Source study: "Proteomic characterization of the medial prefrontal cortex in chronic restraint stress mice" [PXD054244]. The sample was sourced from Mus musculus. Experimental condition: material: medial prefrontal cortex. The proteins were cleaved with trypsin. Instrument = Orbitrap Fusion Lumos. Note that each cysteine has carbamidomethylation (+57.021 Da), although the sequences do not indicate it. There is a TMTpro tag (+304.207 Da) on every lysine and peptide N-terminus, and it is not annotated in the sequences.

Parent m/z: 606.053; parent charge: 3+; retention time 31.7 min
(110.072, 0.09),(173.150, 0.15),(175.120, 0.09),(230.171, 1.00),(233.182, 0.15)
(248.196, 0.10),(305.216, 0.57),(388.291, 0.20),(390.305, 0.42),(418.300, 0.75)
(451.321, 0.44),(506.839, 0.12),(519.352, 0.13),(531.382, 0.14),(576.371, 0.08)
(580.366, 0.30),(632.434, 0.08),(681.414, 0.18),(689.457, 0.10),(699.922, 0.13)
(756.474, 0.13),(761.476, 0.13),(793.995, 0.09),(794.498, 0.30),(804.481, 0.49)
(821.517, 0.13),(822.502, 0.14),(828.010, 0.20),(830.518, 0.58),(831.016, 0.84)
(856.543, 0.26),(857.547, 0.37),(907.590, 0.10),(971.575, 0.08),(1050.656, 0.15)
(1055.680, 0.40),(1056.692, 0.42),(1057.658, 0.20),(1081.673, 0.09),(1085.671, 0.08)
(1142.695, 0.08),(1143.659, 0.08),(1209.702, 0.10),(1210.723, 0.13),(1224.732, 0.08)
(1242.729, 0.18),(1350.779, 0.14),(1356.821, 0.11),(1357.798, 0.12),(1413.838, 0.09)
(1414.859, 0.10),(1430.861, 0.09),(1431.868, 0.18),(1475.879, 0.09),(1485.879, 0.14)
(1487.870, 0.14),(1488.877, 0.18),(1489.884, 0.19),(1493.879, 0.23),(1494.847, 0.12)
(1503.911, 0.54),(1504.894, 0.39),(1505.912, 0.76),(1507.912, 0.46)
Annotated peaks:
451.321 → y1
580.366 → y2
506.839 → y3++
699.922 → y7++
418.300 → b1
519.352 → b2
576.371 → b3
689.457 → b4
804.481 → b5
390.305 → a1
305.216 → whole tag
Top hit: LTGLDKEK, firm, 99%
Backbone bonds with an ion: 7 of 7
Precursor neutral mass: 1815.137 Da
Residues whose order the peaks leave open: none